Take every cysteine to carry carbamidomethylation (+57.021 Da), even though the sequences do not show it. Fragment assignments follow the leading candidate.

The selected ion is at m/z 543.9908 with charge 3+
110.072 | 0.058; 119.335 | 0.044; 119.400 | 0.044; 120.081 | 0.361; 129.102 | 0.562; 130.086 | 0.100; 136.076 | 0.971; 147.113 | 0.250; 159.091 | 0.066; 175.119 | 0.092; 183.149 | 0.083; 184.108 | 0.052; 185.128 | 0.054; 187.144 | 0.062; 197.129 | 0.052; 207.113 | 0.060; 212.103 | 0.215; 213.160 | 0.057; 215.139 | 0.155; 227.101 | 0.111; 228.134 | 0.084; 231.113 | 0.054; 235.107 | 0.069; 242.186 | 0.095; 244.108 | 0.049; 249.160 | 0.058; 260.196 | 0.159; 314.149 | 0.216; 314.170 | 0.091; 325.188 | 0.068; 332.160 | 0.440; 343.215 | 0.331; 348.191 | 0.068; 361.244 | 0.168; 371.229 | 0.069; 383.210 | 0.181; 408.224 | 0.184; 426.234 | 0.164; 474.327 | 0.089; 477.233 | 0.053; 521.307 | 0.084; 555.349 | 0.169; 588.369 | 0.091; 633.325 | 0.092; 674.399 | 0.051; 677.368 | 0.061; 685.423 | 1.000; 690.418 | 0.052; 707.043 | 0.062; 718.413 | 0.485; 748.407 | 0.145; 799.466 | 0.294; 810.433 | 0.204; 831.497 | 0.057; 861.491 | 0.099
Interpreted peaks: y_1-H2O at 129.102 | y_1-NH3 at 130.086 | Y immonium at 136.076 | y_1 at 147.113 | int. NP-CO at 184.108 | int. LA at 185.128 | int. IT-CO at 187.144 | int. IT-H2O at 197.129 | int. AY-CO at 207.113 | int. NP at 212.103 | int. IT at 215.139 | int. LN at 228.134 | int. AY at 235.107 | b_2 at 242.186 | y_2 at 260.196 | int. ELA at 314.170 | int. LNP at 325.188 | y_6^2+ at 343.215 | int. LAY at 348.191 | y_3 at 361.244 | b_3 at 371.229 | int. PNIT at 426.234 | y_4 at 474.327 | int. ELAY at 477.233 | b_5 at 555.349 | y_5 at 588.369 | b_12-NH3^2+ at 677.368 | y_6 at 685.423 | a_6 at 690.418 | b_6 at 718.413 | y_7 at 799.466 | b_7 at 831.497
Likeliest peptide: LKELAYLNPNITIK - 0.99
Modifications: none; Molecular formula: C76H128N18O21; Precursor error: +0.3 ppm; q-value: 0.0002; Protein match: DNA gyrase subunit B (gyrB, B9L737); Position in protein: 188-201; Precursor neutral mass: 1628.951 Da; Order taken from the database: L1-K2, L4-A5

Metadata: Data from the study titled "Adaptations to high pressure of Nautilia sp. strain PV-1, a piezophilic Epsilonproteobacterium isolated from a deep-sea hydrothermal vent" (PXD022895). Derived from Nautilia sp. PV-1. Conditions of this sample: strain: PV-1; material: cells; genome: NZ_CP026530. Digestion of the proteins employed trypsin. The experiment used Q Exactive HF as its mass spectrometer.